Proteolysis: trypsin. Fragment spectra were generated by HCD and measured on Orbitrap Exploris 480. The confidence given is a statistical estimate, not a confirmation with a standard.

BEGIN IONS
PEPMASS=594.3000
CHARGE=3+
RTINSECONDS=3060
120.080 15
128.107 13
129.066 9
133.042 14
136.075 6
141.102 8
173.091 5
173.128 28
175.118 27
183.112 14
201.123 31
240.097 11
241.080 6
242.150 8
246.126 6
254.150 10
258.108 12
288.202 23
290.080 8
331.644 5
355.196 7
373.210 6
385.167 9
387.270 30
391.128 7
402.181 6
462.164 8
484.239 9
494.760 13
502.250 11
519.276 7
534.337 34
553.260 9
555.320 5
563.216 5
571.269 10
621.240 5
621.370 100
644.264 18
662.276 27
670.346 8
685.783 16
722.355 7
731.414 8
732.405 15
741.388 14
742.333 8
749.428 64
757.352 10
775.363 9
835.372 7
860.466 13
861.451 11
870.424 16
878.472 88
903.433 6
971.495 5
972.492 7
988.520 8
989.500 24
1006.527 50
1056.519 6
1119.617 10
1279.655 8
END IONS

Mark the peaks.
imm. F: 120.080
imm. C(cam): 133.042
internal TA: 173.091
a2: 173.128
y1: 175.118
b2-H2O: 183.112
b2: 201.123
internal QE-H2O: 240.097
internal IQ: 242.150
b3-H2O: 254.150
internal QE: 258.108
y2: 288.202
internal EC(cam): 290.080
b4-H2O: 355.196
b4: 373.210
y3: 387.270
internal TEC(cam): 391.128
internal C(cam)IQ: 402.181
internal ATEC(cam): 462.164
b5-H2O: 484.239
y8-H2O²⁺: 494.760
b5: 502.250
y4: 534.337
y5: 621.370
b6-H2O: 644.264
b6: 662.276
y6-H2O: 731.414
y6-NH3: 732.405
y6: 749.428
b7-H2O: 757.352
b7: 775.363
y7-H2O: 860.466
y7-NH3: 861.451
y7: 878.472
y8-H2O: 988.520
y8-NH3: 989.500
y8: 1006.527
y9: 1119.617
y10: 1279.655

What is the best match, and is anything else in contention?
VTATEC(cam)IQEQSFVIR
ID confidence: firm, 99%

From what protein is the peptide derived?
Integrin beta-2 (ITGB2, P05107), residues 415 to 429.

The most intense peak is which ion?
m/z 621.370 is due to y5, that is, the last 5 residues (SFVIR), charge 1+.